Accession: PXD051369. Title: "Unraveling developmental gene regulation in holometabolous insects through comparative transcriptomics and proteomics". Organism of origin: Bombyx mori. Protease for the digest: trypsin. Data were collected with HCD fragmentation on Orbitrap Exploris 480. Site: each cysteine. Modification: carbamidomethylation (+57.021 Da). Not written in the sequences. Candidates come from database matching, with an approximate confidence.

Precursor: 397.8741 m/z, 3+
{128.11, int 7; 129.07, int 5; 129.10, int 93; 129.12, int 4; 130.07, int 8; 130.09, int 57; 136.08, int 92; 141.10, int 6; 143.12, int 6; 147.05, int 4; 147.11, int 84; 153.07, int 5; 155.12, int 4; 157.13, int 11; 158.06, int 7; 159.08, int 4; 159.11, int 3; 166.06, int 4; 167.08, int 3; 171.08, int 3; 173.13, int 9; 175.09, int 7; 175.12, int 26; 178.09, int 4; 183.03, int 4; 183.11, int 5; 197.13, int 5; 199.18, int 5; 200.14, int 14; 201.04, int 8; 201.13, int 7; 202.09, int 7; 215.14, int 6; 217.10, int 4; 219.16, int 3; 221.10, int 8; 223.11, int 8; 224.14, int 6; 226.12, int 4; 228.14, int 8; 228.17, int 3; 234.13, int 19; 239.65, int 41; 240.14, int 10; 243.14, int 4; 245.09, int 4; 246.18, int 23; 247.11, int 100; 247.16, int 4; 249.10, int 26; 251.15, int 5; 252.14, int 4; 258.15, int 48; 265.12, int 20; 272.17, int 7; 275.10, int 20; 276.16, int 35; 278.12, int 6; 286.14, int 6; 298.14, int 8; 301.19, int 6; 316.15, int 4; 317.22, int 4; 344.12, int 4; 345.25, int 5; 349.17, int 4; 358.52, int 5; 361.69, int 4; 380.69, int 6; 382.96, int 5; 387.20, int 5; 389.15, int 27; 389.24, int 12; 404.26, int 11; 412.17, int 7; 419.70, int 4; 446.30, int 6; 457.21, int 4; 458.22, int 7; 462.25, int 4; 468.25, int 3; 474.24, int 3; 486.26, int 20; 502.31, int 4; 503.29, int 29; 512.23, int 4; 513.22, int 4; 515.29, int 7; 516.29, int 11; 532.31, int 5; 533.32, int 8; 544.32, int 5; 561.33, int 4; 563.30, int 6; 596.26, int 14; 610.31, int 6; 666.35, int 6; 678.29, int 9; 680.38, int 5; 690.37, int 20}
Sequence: QHYTTDTVVK, probability 95%
Modified residues: none; Precursor error: +6.1 ppm; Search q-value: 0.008; From protein: Proteasome-associated protein ECM29-like protein (A0A8R2R823); Location: 1389-1398; Precursor neutral mass: 1190.600 Da
Fragment assignments:
  129.10 y1-H2O
  130.09 y1-NH3
  136.08 immonium Y
  147.11 y1
  173.13 y3^2+
  215.14 y4-NH3^2+
  228.17 y2-H2O
  246.18 y2
  249.10 b2-NH3
  298.14 internal DTV-H2O
  316.15 internal DTV
  345.25 y3
  412.17 b3-NH3
  446.30 y4
  512.23 b4-H2O
  513.22 b4-NH3
  561.33 y5